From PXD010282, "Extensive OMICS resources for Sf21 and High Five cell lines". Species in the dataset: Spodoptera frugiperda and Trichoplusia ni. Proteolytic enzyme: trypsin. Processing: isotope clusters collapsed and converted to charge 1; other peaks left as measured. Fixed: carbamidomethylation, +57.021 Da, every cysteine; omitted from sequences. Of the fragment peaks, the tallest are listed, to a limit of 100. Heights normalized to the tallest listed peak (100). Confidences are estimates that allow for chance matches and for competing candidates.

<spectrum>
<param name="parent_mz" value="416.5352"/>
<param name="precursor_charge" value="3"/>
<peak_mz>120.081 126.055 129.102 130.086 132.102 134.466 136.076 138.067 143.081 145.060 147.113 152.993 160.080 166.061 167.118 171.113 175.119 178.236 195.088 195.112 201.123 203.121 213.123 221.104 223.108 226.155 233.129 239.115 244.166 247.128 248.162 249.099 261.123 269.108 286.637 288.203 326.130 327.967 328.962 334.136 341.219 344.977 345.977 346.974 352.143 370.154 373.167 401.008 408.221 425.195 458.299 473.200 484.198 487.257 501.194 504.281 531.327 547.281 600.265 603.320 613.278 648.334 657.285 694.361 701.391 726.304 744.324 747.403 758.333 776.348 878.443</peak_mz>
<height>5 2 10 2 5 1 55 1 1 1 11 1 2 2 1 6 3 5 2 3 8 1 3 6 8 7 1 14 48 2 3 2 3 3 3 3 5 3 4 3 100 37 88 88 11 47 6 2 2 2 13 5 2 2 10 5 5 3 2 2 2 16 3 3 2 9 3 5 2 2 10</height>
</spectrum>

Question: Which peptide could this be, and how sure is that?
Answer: MTHMVGSYPPK - 0.99

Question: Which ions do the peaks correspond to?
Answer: [(341.219, "y3"), (136.076, "immonium Y"), (244.166, "y2"), (370.154, "b3"), (648.334, "y6"), (239.115, "int(TH)"), (147.113, "y1"), (352.143, "b3-H2O"), (878.443, "y8"), (501.194, "b4"), (129.102, "y1-H2O"), (726.304, "b7-H2O"), (226.155, "y2-H2O"), (221.104, "int(TH-H2O)"), (171.113, "y3²⁺"), (504.281, "y4"), (473.200, "a4"), (747.403, "y7"), (195.112, "int(PP)"), (657.285, "b6"), (269.108, "int(HM)"), (744.324, "b7"), (261.123, "int(YP)"), (425.195, "int(HMVG)"), (600.265, "b5"), (130.086, "y1-NH3"), (487.257, "y4-NH3"), (233.129, "int(YP-CO)"), (167.118, "int(PP-CO)"), (145.060, "int(GS)")]